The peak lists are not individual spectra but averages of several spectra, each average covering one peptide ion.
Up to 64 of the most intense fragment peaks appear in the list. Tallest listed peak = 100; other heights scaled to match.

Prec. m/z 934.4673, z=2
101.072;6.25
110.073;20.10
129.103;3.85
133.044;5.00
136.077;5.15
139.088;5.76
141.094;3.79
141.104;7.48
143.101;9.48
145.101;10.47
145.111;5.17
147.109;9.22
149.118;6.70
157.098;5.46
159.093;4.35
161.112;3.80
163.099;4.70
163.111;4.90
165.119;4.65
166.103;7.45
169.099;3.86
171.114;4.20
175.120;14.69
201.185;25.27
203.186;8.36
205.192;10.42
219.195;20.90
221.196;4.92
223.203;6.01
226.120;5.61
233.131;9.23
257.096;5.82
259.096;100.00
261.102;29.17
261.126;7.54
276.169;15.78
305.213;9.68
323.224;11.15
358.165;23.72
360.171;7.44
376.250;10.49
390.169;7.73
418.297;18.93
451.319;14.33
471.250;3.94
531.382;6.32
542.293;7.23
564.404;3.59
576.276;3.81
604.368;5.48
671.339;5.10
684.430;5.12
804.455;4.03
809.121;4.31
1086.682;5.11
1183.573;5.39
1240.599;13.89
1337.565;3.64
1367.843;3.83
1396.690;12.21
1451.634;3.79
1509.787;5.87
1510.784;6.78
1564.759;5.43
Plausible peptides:
* (itraq8)-LIAAWTGC(cam)DANDTR (0.90)
Calculated mass: 1866.9201 Da
Intensity explained: 13%
Bond coverage: 5 of 13
Organism: Escherichia coli
Order not fixed by the main ion series: A3-D9, A10-D12
Interpreted peaks:
101.072;6.25 = ?
110.073;20.10 = ?
129.103;3.85 = ?
133.044;5.00 = Imm-C(cam)
136.077;5.15 = ?
139.088;5.76 = ?
141.094;3.79 = ?
141.104;7.48 = ?
143.101;9.48 = ?
145.101;10.47 = ?
145.111;5.17 = ?
147.109;9.22 = ?
149.118;6.70 = ?
157.098;5.46 = ?
159.093;4.35 = Imm-W
161.112;3.80 = ?
163.099;4.70 = ?
163.111;4.90 = ?
165.119;4.65 = ?
166.103;7.45 = ?
169.099;3.86 = ?
171.114;4.20 = ?
175.120;14.69 = y1
201.185;25.27 = ?
203.186;8.36 = ?
205.192;10.42 = ?
219.195;20.90 = ?
221.196;4.92 = ?
223.203;6.01 = ?
226.120;5.61 = ?
233.131;9.23 = ?
257.096;5.82 = ?
259.096;100.00 = ?
261.102;29.17 = ?
261.126;7.54 = ?
276.169;15.78 = y2
305.213;9.68 = tag ion
323.224;11.15 = ?
358.165;23.72 = ?
360.171;7.44 = ?
376.250;10.49 = ?
390.169;7.73 = ?
418.297;18.93 = b1
451.319;14.33 = ?
471.250;3.94 = ?
531.382;6.32 = b2
542.293;7.23 = ?
564.404;3.59 = ?
576.276;3.81 = y5
604.368;5.48 = ?
671.339;5.10 = ?
684.430;5.12 = ?
804.455;4.03 = ?
809.121;4.31 = ?
1086.682;5.11 = ?
1183.573;5.39 = ?
1240.599;13.89 = ?
1337.565;3.64 = y12
1367.843;3.83 = ?
1396.690;12.21 = ?
1451.634;3.79 = ?
1509.787;5.87 = ?
1510.784;6.78 = ?
1564.759;5.43 = ?

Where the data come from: The analysed material came from Escherichia coli. How were the ions fragmented? By HCD.